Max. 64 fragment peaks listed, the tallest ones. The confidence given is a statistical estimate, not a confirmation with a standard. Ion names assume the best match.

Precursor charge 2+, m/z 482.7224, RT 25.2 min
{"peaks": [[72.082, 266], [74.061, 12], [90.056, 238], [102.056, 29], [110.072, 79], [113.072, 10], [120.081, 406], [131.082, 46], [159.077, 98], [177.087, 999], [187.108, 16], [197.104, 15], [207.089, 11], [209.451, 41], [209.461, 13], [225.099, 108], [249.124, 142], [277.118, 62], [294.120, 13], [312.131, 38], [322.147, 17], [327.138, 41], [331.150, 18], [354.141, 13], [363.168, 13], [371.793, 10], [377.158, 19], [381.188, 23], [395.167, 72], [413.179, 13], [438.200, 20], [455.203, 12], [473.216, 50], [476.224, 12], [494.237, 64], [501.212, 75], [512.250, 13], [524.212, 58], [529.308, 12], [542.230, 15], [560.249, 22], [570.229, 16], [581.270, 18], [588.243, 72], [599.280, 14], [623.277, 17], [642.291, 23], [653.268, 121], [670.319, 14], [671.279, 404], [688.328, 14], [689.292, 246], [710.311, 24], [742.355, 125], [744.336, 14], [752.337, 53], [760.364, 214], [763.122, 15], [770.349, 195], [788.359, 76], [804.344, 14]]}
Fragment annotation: y1+ (90.06) | y2+ (177.09) | y7+ (688.33) | b2+ (277.12) | b4+ (501.21) | b5+ (588.24) | b6+ (689.29) | b7+ (788.36) | b8++ (438.20) | y2-H2O+ (159.08) | y7-H2O+ (670.32) | b5-H2O+ (570.23) | b6-H2O+ (671.28) | b7-H2O+ (770.35) | a2+ (249.12) | a4+ (473.22) | a5+ (560.25) | a7+ (760.36) | int(VS) (187.11) | int(SH-CO) (197.10) | int(SH-H2O) (207.09) | int(SH) (225.10) | int(SHS-H2O) (294.12) | int(SHS) (312.13) | int(ESH) (354.14) | int(SHST) (413.18) | imm(V) (72.08) | imm(T) (74.06) | imm(E) (102.06) | imm(H) (110.07) | imm(F) (120.08)
Top candidate: FESHSTVSA 0.99
Molecular formula: C41H61N11O16
Precursor mass error: +0.5 ppm
Matched intensity: 81%
Cleavages seen: 6 of 8
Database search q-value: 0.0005
From protein: Mucin-16 (MUC16, Q8WXI7)
Residues: 4842-4850
Taxon: Homo sapiens
Precursor neutral mass: 963.430 Da
Stretches of unproven order: F1-E2, S3-H4

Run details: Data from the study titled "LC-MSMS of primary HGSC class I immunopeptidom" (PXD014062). Source organism: Homo sapiens. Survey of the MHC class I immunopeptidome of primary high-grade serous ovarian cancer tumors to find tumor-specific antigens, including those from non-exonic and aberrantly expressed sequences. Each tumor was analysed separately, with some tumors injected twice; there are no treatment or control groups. Conditions of this sample: material: ovarian tumor tissue; clinical group: high-grade serous ovarian carcinoma; extract: MHC class I immunoprecipitated peptides (W6/32). Measurement was carried out with no protease digestion. Data were collected on Q Exactive HF.